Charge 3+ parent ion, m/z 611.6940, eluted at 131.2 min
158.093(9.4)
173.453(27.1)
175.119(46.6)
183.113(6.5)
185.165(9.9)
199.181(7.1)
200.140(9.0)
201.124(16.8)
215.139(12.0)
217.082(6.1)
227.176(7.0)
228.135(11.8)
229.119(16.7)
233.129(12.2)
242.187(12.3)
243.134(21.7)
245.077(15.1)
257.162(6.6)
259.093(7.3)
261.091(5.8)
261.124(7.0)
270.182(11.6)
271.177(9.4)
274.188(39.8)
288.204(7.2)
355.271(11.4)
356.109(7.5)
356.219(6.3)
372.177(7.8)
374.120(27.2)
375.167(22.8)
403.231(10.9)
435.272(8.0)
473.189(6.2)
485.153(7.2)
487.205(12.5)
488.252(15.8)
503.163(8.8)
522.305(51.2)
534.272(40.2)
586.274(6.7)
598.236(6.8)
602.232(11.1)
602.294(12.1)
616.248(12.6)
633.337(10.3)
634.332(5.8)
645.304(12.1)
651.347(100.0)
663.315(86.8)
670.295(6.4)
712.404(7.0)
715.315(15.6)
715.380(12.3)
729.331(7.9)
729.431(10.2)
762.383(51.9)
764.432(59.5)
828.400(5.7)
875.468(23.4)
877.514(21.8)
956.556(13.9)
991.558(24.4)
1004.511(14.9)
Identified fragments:
| m/z | ion |
|---|---|
| 651.347 | y5 |
| 764.432 | y6 |
| 522.305 | y4 |
| 175.119 | y1 |
| 991.558 | y8 |
| 375.167 | internal PYN |
| 877.514 | y7 |
| 488.252 | internal LPYN |
| 956.556 | b8 |
| 242.187 | b2 |
| 715.380 | internal PYNLNL |
| 602.294 | internal PYNLN |
| 355.271 | b3 |
| 633.337 | y5-H2O |
| 729.431 | b6 |
| 158.093 | y1-NH3 |
| 271.177 | y2-NH3 |
| 435.272 | y3 |
| 288.204 | y2 |
| 712.404 | b6-NH3 |
| 356.219 | internal LLE |
Rank 1: IKLPYNLNLLESFIR, 99%
PTMs: none | Molecular formula: C87H141N21O22 | Calculated monoisotopic mass: 1832.0560 Da | Error: +2.3 ppm | Explained intensity: 42% | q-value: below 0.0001 | Source protein: TIGR00255 family protein (HMPREF0397_1846, D5RF61) | Position in protein: 35-49 | Neutral mass: 1832.060 Da

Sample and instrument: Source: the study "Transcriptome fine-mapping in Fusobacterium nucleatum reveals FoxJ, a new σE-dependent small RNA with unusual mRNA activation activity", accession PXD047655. Source organism: Fusobacterium nucleatum subsp. nucleatum ATCC 23726. Sample details: strain: ATCC 23726; material: cells; genome: NZ_CP028109.1. Digestion protease: trypsin. The measurements used Orbitrap Fusion as the mass spectrometer and HCD for fragmentation.